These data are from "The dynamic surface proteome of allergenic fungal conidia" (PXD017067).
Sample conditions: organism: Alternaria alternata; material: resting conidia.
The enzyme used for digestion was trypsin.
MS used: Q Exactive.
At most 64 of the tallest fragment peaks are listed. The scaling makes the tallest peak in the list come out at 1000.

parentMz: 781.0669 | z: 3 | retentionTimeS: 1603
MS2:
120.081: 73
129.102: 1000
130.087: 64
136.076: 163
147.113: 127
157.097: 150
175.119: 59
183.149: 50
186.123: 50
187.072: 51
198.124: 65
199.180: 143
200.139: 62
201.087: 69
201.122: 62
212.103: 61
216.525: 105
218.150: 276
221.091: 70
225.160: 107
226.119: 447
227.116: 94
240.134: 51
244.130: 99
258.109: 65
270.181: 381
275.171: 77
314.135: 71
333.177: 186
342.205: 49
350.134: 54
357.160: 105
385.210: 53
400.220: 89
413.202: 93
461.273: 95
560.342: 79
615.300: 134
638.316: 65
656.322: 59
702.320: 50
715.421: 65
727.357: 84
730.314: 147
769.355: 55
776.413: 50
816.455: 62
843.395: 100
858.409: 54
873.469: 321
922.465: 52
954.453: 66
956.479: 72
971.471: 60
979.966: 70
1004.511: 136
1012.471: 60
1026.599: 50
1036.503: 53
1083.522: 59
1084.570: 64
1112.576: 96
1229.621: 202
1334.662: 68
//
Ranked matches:
- GVIIDKDFSHPQMPSEVKDAK (0.99)
PTMs: none | Theoretical neutral mass: 2340.1784 Da | Error: +0.2 ppm | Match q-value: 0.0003 | Source protein: T-complex protein 1 subunit epsilon (AA0117_g12766, A0A177D3H9) | Residues: 232-252
Fragment matches: 129.102 [a2] | 226.119 [int(PQ)] | 270.181 [b3] | 873.469 [y8] | 218.150 [y2] | 1229.621 [y11] | 333.177 [y3] | 157.097 [b2] | 1004.511 [y9] | 147.113 [y1] | 357.160 [int(PQM)] | 244.130 [int(DK)] | 1112.576 [b10] | 461.273 [y4] | 413.202 [int(PSEV)] | 727.357 [y13^2] | 560.342 [y5] | 120.081 [F immonium] | 314.135 [int(PSE)] | 979.966 [y17^2] | 198.124 [int(PQ-CO)] | 130.087 [y1-NH3] | 200.139 [y2-H2O] | 201.122 [y2-NH3] | 656.322 [int(PSEVKD)] | 858.409 [y15^2] | 350.134 [int(DFS)] | 1036.503 [y18^2] | 922.465 [y16^2] | 187.072 [int(DA)] | 776.413 [y7] | 342.205 [int(IID)]